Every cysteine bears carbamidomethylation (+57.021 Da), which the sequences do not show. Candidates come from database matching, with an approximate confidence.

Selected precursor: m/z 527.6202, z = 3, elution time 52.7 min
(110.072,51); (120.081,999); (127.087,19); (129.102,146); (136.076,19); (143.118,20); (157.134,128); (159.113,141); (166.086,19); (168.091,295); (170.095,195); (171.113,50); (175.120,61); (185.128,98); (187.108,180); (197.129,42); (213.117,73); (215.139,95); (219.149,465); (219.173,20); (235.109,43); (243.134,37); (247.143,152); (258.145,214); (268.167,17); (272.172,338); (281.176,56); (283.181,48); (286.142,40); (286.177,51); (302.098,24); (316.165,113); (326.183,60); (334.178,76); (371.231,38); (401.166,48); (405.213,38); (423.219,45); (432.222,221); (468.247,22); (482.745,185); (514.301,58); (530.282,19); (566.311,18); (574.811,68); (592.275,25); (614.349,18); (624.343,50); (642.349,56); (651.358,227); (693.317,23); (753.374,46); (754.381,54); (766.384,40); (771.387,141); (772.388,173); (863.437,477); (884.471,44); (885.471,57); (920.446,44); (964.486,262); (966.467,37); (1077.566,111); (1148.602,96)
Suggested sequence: VFSVAITPDHLEPR (confident)
Mods: none | Molecular formula: C72H113N19O21 | Calculated mass: 1579.8358 Da | Precursor error: +1.9 ppm | Source protein: Collagen alpha-1(VI) chain (COL6A1, P12109) | Species: Homo sapiens | Order not fixed by the main ion series: V1-F2, L11-E12
Annotation: immonium F (120.081), y7 (863.437), a2 (219.149), y2 (272.172), y8 (964.486), y5 (651.358), y7^2 (432.222), int SVA (258.145), y8^2 (482.745), int SV (187.108), b2 (247.143), int SV-28 (159.113), int AI-28 (157.134), b3-18 (316.165), y9 (1077.566), int AI (185.128), y10 (1148.602), int IT (215.139), b3 (334.178), y10^2 (574.811), y1 (175.120), y5^2 (326.183), y4 (514.301), immonium H (110.072), int AIT (286.177), y11^2 (624.343), int VA (171.113), y7-18^2 (423.219), int FS (235.109), int IT-18 (197.129), y6 (766.384), int FSVA (405.213), int SVAI (371.231), int LE (243.134), int PDHLE (592.275), int VA-28 (143.118), y9-18^2 (530.282), int AIT-18 (268.167)

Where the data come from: Sample organism: Homo sapiens. Experimental condition: material: dermis (de-epithelialized skin); extract: 4 M guanidine hydrochloride (integral ECM fraction). Digested with trypsin. These spectra were measured on Q Exactive.